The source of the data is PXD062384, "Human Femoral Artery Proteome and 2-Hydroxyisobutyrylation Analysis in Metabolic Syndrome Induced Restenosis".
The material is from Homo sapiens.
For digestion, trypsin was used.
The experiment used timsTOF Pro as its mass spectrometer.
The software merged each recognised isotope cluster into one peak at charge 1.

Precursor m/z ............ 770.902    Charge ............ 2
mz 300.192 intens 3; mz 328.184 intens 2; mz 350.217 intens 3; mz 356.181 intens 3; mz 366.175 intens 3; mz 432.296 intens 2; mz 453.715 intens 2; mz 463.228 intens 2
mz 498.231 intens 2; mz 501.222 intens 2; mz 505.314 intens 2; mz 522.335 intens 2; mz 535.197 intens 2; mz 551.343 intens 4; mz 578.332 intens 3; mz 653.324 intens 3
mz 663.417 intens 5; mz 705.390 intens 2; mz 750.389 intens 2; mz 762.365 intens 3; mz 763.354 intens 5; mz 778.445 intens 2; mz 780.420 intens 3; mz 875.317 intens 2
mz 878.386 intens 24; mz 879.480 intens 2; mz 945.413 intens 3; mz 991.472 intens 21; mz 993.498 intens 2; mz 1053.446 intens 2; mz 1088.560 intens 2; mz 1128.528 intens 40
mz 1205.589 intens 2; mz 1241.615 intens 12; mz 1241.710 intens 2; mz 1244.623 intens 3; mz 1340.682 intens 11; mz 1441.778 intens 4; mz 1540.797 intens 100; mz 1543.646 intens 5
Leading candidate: TVVLHIDGLDDTSR [0.90]
Molecular formula: C65H109N19O24
Bond coverage: 6 of 13
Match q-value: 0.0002
From protein: Armadillo repeat-containing protein 1 (ARMC1, Q9NVT9)
Residues: 144-157
Taxon: Homo sapiens
Order not shown by the fragments: T1-V2, G8-R14
Peaks accounted for: 1540.797 = p; 1128.528 = y10; 878.386 = y8; 991.472 = y9; 1241.615 = y11; 1340.682 = y12; 663.417 = b6; 763.354 = y7; 350.217 = internal VLH; 300.192 = b3; 366.175 = internal HID; 778.445 = b7